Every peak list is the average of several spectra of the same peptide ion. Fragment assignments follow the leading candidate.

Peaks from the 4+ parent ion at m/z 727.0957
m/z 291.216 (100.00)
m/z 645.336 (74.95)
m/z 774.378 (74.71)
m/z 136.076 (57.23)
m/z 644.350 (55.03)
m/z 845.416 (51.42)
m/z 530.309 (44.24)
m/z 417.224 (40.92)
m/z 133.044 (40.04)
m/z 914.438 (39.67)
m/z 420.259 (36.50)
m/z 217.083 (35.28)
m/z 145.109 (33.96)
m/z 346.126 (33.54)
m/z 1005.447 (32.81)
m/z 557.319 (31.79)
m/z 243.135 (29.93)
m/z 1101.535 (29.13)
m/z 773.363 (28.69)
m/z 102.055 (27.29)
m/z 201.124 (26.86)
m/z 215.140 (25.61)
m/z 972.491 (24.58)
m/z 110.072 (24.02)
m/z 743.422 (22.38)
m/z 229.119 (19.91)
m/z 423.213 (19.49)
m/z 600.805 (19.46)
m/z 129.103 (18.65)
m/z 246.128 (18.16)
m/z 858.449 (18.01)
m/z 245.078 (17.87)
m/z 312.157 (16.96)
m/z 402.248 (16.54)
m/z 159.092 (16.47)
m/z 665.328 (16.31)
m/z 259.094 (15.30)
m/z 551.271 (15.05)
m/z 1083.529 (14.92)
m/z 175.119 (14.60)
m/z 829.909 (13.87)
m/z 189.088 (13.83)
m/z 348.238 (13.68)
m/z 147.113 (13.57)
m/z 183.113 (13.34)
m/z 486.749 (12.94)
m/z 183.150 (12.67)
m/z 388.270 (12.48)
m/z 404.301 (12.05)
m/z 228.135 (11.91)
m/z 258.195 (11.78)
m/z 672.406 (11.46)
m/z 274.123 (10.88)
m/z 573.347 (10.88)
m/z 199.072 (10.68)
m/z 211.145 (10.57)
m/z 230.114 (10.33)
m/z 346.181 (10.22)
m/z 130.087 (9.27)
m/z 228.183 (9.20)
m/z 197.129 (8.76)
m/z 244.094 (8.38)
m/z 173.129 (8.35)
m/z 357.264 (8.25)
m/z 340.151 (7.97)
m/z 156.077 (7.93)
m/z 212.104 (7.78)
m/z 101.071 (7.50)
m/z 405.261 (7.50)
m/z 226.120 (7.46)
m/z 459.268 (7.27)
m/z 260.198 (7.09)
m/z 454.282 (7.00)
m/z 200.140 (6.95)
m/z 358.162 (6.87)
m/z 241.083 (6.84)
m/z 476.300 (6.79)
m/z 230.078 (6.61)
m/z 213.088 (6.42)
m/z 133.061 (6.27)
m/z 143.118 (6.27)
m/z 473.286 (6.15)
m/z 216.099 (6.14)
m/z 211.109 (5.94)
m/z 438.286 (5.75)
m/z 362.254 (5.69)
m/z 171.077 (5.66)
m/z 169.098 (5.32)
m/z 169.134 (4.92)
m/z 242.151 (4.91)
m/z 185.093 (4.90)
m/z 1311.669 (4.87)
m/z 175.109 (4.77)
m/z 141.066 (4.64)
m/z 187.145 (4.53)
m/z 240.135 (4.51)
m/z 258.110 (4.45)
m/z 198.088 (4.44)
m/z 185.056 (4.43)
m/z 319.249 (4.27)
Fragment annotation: 102.055 (E immonium); 110.072 (H immonium); 133.044 (C(cam) immonium); 145.109 (tag ion); 173.129 (internal LS-CO); 183.113 (internal LS-H2O); 189.088 (internal SE-CO); 199.072 (internal SE-H2O); 201.124 (internal LS); 215.140 (internal LE-CO); 216.099 (internal EN-CO); 217.083 (internal SE); 229.119 (internal LD); 230.078 (internal ND); 241.083 (internal EE-H2O); 243.135 (internal LE); 244.094 (internal EN); 245.078 (internal DE); 246.128 (internal C(cam)L-CO); 259.094 (internal EE); 274.123 (internal C(cam)L); 291.216 (y1); 340.151 (internal LDE-H2O); 346.126 (internal SEE); 358.162 (internal LDE); 402.248 (y2-H2O); 417.224 (b3); 420.259 (y2); 486.749 (y7^2); 530.309 (b4); 551.271 (y8^2); 557.319 (y3); 600.805 (y9^2); 644.350 (y4); 645.336 (b5); 665.328 (y10^2); 743.422 (y5); 773.363 (y12^2); 774.378 (b6); 829.909 (y13^2); 845.416 (b7); 858.449 (y6); 972.491 (y7); 1005.447 (b8); 1083.529 (y8-H2O); 1101.535 (y8)
Assignment: (itraq4)-SNALDEAC(cam)LELSEEVENDVSHEK(itraq4) (secure)
Mods: an iTRAQ 4-plex tag on the N-terminus, carbamidomethylation on C8 and an iTRAQ 4-plex tag on K23 | Monoisotopic mass: 2904.3538 Da | Cleavages seen: 18 of 22 | Residues whose order the peaks leave open: S1-A3, L9-E10, S12-E13

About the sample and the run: Organism(s): Plasmodium falciparum. Fragment ions were generated by HCD.